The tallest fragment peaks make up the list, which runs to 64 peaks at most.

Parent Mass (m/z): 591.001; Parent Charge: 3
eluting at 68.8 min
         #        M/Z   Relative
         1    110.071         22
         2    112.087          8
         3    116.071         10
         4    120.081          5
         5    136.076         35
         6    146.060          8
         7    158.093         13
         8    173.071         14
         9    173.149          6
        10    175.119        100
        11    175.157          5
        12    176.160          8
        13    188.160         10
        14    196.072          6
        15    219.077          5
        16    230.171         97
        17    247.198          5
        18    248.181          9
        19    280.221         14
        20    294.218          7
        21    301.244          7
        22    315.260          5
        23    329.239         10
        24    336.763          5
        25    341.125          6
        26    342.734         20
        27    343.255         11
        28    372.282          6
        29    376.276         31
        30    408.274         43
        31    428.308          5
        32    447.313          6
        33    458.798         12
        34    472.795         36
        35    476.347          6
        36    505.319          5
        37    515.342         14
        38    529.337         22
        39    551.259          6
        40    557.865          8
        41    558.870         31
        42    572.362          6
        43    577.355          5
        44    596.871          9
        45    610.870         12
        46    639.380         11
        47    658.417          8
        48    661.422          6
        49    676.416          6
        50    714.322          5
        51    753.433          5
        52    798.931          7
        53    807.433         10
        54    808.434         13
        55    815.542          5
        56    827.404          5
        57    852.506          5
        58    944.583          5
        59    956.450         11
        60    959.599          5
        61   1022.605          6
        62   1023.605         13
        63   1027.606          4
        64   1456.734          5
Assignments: 175.119 -> y1 | 230.171 -> tag ion | 408.274 -> b3++ | 472.795 -> b4++ | 136.076 -> imm Y | 529.337 -> b5++ | 158.093 -> y1-NH3 | 610.870 -> b6++ | 956.450 -> y7 | 639.380 -> b7++ | 112.087 -> imm R-NH3 | 294.218 -> b1++ | 798.931 -> b9++ | 551.259 -> y4 | 815.542 -> b3 | 944.583 -> b4 | 714.322 -> y5 | 827.404 -> y6
Top candidate: (tmt)-K(tmt)LDELYGTW(diox)R
Confidence: strong, 85%
Not ruled out: none close
Modifications: a TMT 6/10/11-plex tag on the N-terminus, a TMT 6/10/11-plex tag on K1 and dioxidation on W9
Monoisotopic mass: 1769.9718 Da
Bond coverage: 7 of 9
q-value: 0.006
Taxon: Homo sapiens
Stretches of unproven order: L2-D3, T8-W9

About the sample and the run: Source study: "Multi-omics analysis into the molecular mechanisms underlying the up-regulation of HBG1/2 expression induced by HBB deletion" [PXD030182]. The sample was sourced from Homo sapiens. Conditions of this sample: strain: HUDEP2; material: cells; mixed conditions: wild type and HBB knockout. Proteins were cut into peptides with trypsin. Spectra were acquired by HCD fragmentation; the instrument was LTQ Orbitrap.